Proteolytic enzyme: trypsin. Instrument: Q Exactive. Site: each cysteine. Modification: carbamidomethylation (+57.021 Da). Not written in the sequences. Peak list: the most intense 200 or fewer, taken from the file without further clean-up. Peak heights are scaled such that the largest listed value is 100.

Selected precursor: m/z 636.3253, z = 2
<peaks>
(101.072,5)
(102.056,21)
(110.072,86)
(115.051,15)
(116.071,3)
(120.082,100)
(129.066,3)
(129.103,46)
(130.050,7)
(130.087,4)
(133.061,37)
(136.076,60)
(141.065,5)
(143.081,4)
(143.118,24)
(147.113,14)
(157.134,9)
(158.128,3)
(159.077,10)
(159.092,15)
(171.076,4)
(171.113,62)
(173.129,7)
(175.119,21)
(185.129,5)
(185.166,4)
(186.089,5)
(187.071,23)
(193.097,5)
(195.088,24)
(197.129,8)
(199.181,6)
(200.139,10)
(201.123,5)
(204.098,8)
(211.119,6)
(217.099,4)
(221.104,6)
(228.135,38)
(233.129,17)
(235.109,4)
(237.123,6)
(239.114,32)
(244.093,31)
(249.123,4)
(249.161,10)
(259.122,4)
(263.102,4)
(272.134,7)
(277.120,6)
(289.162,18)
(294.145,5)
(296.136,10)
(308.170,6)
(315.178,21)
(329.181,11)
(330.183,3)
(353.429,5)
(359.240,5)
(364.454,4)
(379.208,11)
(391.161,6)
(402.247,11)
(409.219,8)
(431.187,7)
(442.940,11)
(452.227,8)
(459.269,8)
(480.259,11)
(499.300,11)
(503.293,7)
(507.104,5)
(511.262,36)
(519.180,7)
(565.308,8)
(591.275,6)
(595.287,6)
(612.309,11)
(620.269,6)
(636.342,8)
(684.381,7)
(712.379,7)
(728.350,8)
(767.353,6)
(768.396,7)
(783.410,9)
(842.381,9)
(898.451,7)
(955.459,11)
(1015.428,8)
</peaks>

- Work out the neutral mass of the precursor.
  1270.636 Da, the result of (m/z minus 1.00728) times 2.

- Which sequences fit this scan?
  1) IGGEFGVTHGLAN [99%]

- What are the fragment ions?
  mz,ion
133.061,y1
204.098,y2
511.262,y5
612.309,y6
768.396,y8
171.113,b2
228.135,b3
898.451,b9
955.459,b10
115.051,y1-H2O
186.089,y2-H2O
187.071,y2-NH3
595.287,y6-NH3
143.118,a2
200.139,a3
244.093,int(GGE)
296.136,int(THG)
308.170,int(HGL)
379.208,int(HGLA)
391.161,int(GGEF)
409.219,int(THGL)
102.056,imm E
110.072,imm H
120.082,imm F

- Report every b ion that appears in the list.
  b2, b3, b9 and b10.